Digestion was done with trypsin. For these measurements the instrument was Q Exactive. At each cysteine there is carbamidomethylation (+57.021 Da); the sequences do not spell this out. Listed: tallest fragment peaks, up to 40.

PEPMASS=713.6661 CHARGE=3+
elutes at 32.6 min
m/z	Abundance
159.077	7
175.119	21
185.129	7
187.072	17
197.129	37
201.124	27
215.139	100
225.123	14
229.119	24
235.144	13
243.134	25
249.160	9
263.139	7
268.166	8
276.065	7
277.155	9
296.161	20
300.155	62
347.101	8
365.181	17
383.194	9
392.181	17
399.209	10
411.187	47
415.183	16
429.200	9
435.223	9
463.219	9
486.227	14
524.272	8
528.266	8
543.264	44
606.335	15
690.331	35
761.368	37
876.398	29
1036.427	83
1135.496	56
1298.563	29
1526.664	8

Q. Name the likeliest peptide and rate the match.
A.
1) ELADLADIYVCDAFGSSHR [99%]

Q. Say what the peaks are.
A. 159.077 -> AD-CO internal, 175.119 -> y1, 185.129 -> LA internal, 187.072 -> AD internal, 201.124 -> DL-CO internal, 215.139 -> a2, 225.123 -> b2-H2O, 229.119 -> DL internal, 235.144 -> YV-CO internal, 243.134 -> b2, 249.160 -> IY-CO internal, 263.139 -> YV internal, 276.065 -> CD internal, 277.155 -> IY internal, 296.161 -> b3-H2O, 300.155 -> LAD internal, 347.101 -> CDA internal, 392.181 -> DIY internal, 399.209 -> y3, 411.187 -> b4-H2O, 415.183 -> DLAD internal, 429.200 -> b4, 463.219 -> ADIY internal, 524.272 -> b5-H2O, 543.264 -> y5, 690.331 -> y6, 761.368 -> y7, 876.398 -> y8, 1036.427 -> y9, 1135.496 -> y10, 1298.563 -> y11, 1526.664 -> y13

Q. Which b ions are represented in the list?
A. b2 and b4.